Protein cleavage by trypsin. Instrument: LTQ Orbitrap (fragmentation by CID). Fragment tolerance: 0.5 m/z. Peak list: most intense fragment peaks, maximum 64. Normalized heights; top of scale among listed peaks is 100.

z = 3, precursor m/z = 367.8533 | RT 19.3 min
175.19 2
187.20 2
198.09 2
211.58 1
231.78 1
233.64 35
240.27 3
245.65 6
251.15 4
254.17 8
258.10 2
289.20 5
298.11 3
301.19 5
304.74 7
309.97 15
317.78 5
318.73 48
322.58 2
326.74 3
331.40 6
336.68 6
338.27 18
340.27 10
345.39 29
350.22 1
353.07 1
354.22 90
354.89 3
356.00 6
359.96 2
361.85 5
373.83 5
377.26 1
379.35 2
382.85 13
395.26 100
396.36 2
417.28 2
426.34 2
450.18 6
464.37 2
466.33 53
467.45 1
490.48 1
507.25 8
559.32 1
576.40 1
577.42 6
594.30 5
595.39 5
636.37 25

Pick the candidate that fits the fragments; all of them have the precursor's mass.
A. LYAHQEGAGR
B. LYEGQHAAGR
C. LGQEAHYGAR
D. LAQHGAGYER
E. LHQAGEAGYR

E. Ion types: b and y; matched: 5 for A, 5 for B, 6 for C, 13 for D and 21 for E.

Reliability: firm
Marked peaks:
y1 175.19
y4++ 233.64
b2 251.15
b5++ 254.17
b6++ 318.73
y6++ 326.74
y2 338.27
b7-H2O++ 345.39
b7++ 354.22
b8++ 382.85
y3 395.26
y3 13C 396.36
y8++ 426.34
y4 466.33
y4 13C 467.45
b5 507.25
y5 595.39
b6 636.37